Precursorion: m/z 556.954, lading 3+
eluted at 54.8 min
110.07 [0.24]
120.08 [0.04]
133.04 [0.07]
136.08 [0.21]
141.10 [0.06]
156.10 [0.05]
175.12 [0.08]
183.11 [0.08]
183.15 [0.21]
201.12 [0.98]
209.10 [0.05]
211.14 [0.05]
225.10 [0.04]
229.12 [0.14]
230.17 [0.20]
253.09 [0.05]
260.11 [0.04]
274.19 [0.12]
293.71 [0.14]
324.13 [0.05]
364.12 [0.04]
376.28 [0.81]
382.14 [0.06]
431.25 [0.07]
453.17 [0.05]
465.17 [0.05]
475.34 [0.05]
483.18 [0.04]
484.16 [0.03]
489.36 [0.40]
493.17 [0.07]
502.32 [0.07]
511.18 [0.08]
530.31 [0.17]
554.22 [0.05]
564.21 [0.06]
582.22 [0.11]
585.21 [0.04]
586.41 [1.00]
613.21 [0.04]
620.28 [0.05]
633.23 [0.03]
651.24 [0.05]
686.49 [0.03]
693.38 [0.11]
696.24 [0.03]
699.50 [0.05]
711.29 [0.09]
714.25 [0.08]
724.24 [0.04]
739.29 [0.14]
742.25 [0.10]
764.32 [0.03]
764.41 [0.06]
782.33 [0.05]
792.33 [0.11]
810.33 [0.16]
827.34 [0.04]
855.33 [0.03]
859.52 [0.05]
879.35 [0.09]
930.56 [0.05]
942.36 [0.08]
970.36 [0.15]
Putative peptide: DLEEDHAC(cam)IPIK(tmt) - confident
Mods: carbamidomethylation on C8 and a TMT 6/10/11-plex tag on K12
Calculated monoisotopic mass: 1667.8392 Da
Cleavages seen: 7 of 11
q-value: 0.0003
Species: Homo sapiens
Assignments: 376.28 = y1 | 489.36 = y2 | 586.41 = y3 | 293.71 = y3^2+ | 699.50 = y4 | 859.52 = y5 | 930.56 = y6 | 229.12 = b2 | 739.29 = b6 | 810.33 = b7 | 970.36 = b8 | 201.12 = a2 | 711.29 = a6 | 782.33 = a7 | 942.36 = a8 | 183.15 = int IP-28 | 209.10 = int HA | 211.14 = int IP | 225.10 = int DH-28 | 253.09 = int DH | 324.13 = int DHA | 364.12 = int EDH-18 | 382.14 = int EDH | 453.17 = int EDHA | 484.16 = int DHAC(cam) | 511.18 = int EEDH | 110.07 = H immonium | 133.04 = C(cam) immonium | 230.17 = intact tag

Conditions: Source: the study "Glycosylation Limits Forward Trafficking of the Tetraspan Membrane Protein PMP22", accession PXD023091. The biological material was derived from Homo sapiens. The sample: strain: HEK293; material: cell lysate; treatment: anti-myc co-immunoprecipitation (PMP22 bait); extract: anti-myc immunoprecipitate; method: TMT 6-plex, MudPIT LC-MS/MS. The digesting enzyme was trypsin. Precursors were fragmented using HCD.